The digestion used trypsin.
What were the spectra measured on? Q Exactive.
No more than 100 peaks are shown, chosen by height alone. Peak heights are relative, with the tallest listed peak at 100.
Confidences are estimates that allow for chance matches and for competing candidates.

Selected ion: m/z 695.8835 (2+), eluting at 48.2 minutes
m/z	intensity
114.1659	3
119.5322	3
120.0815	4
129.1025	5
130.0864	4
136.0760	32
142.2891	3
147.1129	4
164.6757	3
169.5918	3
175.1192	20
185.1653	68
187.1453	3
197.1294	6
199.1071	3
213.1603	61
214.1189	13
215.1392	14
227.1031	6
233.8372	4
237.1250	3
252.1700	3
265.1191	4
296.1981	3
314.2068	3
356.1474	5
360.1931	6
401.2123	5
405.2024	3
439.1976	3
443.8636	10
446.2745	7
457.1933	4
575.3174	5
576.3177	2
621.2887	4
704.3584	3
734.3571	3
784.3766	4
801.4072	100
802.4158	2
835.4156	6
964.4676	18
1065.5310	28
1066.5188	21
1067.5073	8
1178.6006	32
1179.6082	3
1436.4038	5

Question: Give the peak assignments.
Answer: {"175.1192": "y1", "446.2745": "y4", "575.3174": "y5", "704.3584": "y6", "801.4072": "y7", "401.2123": "y7++", "964.4676": "y8", "1065.5310": "y9", "1178.6006": "y10", "213.1603": "b2", "784.3766": "y7-NH3", "185.1653": "a2", "187.1453": "IT-CO internal", "197.1294": "IT-H2O internal", "199.1071": "PE-CO internal", "215.1392": "IT internal", "227.1031": "PE internal", "237.1250": "TY-CO internal", "265.1191": "TY internal", "296.1981": "VIT-H2O internal", "314.2068": "VIT internal", "356.1474": "PEE internal", "457.1933": "PEET internal", "136.0760": "immonium Y", "576.3177": "y5 isotope", "802.4158": "y7 isotope", "1179.6082": "y10 isotope"}

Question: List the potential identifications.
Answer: IVITYPEETAVR
How sure: 0.99

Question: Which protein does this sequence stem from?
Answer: DEAD/DEAH box helicase (FUT82_12490, A0AAE6M970, Treponema phagedenis), residues 241 to 252.

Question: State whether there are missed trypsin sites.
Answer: Zero missed sites.

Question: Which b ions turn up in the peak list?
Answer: b2.

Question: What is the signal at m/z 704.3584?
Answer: m/z 704.3584 is due to y6, that is, the last 6 residues (EETAVR), charge 1+.